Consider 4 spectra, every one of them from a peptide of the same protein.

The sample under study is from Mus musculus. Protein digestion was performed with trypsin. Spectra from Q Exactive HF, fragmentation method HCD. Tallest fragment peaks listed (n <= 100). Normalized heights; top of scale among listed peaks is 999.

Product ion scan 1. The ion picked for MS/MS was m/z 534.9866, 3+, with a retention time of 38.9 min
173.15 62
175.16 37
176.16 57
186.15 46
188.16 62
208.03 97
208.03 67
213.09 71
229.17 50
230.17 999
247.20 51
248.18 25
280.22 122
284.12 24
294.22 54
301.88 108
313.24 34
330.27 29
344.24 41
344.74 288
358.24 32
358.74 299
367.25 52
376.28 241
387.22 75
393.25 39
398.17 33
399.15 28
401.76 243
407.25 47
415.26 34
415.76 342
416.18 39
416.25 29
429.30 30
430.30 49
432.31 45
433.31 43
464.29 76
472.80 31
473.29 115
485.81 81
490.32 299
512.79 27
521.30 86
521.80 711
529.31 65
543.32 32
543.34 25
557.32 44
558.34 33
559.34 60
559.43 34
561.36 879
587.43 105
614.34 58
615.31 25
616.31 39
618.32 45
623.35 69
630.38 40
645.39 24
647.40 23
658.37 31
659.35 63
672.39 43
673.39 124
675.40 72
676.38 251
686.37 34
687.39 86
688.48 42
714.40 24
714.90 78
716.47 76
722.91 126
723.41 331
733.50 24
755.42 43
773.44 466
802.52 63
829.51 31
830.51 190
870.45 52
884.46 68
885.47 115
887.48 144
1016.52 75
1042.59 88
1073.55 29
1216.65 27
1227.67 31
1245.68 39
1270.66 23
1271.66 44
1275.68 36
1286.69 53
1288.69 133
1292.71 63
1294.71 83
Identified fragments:
213.09  internal-PN[Deamidated]
230.17  tag ion
284.12  internal-PN[Deamidated]A
294.22  b1++
358.74  b2++
376.28  y1
387.22  y5++
398.17  internal-NPN[Deamidated]A
407.25  b3-NH3++
415.76  b3++
464.29  b4++
473.29  y2-NH3
490.32  y2
512.79  b5-H2O++
521.80  b5++
529.31  parent-NH3+++
543.34  y3-H2O
557.32  b6++
559.43  a1
561.36  y3
587.43  b1
614.34  b7++
658.37  y4-H2O
659.35  y4-NH3
676.38  y4
688.48  a2
716.47  b2
773.44  y5
802.52  a3
830.51  b3
870.45  y6-NH3
887.48  y6
1016.52  y7
1042.59  b5
1227.67  b7
Proposed peptide: [TMT6plex]-K[TMT6plex]ENPN[Deamidated]ANK[TMT6plex]
Certainty: very strong

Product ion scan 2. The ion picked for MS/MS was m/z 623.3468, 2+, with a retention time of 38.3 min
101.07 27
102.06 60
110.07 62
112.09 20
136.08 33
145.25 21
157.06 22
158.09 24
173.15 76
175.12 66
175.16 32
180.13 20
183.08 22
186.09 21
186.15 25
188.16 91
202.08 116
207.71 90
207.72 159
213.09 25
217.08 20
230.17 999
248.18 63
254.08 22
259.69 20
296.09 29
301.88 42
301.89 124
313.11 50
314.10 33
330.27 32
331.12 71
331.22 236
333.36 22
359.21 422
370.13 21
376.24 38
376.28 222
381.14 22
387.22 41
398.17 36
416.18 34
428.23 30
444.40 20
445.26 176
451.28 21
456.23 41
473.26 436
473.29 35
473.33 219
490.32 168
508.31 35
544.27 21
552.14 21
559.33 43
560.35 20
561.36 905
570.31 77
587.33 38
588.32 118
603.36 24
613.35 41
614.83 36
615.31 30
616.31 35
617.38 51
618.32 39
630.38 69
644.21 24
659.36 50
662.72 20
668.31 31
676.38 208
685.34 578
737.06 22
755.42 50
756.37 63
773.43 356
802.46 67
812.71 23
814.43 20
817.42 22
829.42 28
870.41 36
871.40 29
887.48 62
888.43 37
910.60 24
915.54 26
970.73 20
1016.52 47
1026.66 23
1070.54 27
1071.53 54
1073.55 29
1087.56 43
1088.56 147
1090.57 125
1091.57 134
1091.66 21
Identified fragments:
102.06  Imm-E
158.09  internal-AN-CO
186.09  internal-AN
213.09  internal-PN[Deamidated]
230.17  tag ion
331.22  a1
359.21  b1
376.28  y1
387.22  y5++
398.17  internal-NPN[Deamidated]A
445.26  a2
456.23  b2-NH3
473.26  b2
473.29  y2-NH3
490.32  y2
561.36  y3
570.31  b3
614.83  parent-NH3++
659.36  y4-NH3
668.31  b4-NH3
676.38  y4
685.34  b4
756.37  b5
773.43  y5
870.41  b6
887.48  y6
Proposed peptide: [TMT6plex]-ENPN[Deamidated]ANK[TMT6plex]
Certainty: very strong

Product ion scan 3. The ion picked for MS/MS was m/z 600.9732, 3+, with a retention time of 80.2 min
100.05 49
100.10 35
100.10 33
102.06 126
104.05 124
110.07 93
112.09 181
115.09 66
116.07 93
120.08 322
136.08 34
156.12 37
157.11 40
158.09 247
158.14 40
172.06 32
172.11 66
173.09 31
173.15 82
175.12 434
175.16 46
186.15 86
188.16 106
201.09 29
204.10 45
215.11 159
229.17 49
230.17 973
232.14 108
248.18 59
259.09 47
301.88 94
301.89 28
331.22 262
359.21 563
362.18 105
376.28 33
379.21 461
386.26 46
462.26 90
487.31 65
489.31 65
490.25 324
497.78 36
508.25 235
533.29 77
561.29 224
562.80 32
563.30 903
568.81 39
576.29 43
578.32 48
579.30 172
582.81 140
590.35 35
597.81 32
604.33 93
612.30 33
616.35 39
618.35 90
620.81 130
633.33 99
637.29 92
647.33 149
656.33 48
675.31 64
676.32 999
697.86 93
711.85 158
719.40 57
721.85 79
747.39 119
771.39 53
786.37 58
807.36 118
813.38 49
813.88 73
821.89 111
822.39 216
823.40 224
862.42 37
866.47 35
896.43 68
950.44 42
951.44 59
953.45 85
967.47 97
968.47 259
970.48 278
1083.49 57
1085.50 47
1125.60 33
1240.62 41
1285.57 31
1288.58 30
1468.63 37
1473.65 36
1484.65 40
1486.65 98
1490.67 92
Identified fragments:
102.06  Imm-E
104.05  Imm-M
112.09  Imm-R-NH3
120.08  Imm-F
157.11  y1-H2O
158.09  y1-NH3
175.12  y1
215.11  y2-NH3
230.17  tag ion
232.14  y2
259.09  internal-EE
331.22  a1
359.21  b1
362.18  y3-NH3
379.21  y3
462.26  a2
487.31  internal-K[TMT6plex]E
489.31  internal-MK[TMT6plex]
490.25  b2
497.78  y6++
508.25  y4
533.29  a3
561.29  b3
563.30  y7++
582.81  b6++
604.33  internal-N[Deamidated]MK[TMT6plex]
612.30  y8-NH3++
616.35  internal-K[TMT6plex]EE
618.35  internal-MK[TMT6plex]E
620.81  y8++
637.29  y5
647.33  b7++
656.33  y9++
676.32  b4
711.85  b8++
721.85  y10++
747.39  internal-MK[TMT6plex]EE
807.36  b5
1125.60  y7
1240.62  y8
Proposed peptide: [TMT6plex]-EMAN[Deamidated]MK[TMT6plex]EEFGR
Certainty: very strong

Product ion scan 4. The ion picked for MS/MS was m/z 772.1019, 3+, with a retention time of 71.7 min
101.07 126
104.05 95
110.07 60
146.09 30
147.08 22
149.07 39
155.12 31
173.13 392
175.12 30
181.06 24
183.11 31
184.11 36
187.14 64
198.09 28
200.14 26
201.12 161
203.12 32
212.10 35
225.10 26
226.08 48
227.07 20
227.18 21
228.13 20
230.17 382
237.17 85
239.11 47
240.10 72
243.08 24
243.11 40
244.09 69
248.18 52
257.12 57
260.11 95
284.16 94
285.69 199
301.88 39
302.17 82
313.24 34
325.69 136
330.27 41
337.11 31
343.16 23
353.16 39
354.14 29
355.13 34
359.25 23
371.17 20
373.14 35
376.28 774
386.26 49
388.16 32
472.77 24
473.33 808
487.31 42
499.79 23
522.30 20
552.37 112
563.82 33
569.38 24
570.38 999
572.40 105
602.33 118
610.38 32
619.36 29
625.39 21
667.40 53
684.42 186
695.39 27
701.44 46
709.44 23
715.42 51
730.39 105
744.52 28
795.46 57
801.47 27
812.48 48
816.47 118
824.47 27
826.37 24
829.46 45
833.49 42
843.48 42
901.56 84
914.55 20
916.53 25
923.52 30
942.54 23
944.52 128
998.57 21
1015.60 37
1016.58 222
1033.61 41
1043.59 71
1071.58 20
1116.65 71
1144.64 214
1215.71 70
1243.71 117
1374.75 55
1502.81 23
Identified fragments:
101.07  Imm-Q
104.05  Imm-M
173.13  a2
183.11  b2-H2O
184.11  internal-NP-CO
200.14  internal-QV-CO
201.12  b2
212.10  internal-NP
228.13  internal-QV
230.17  tag ion
237.17  y2++
243.11  internal-QN
244.09  internal-DQ
257.12  internal-QQ
260.11  internal-MQ
284.16  b3-H2O
285.69  y3++
302.17  b3
343.16  internal-DQV
355.13  internal-EDQ-H2O
359.25  y1-NH3
371.17  internal-QQN
373.14  internal-EDQ
376.28  y1
388.16  internal-MQQ
473.33  y2
487.31  internal-K[TMT6plex]E
499.79  b7-H2O++
552.37  y3-H2O
563.82  b8-H2O++
570.38  y3
572.40  internal-TIK[TMT6plex]
602.33  internal-K[TMT6plex]ED
667.40  y4-NH3
684.42  y4
701.44  internal-TIK[TMT6plex]E
715.42  internal-IK[TMT6plex]ED
730.39  internal-K[TMT6plex]EDQ
795.46  y5-NH3
812.48  y5
901.56  b6
923.52  y6-NH3
998.57  b7-H2O
1016.58  b7
1071.58  y7
1116.65  a8
1144.64  b8
1215.71  a9
1243.71  b9
1374.75  b10
1502.81  b11
Proposed peptide: TVTIK[TMT6plex]EDQVMQQNPPK[TMT6plex]
Certainty: very strong

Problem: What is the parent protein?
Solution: Myosin-6 (Myh6, Q02566).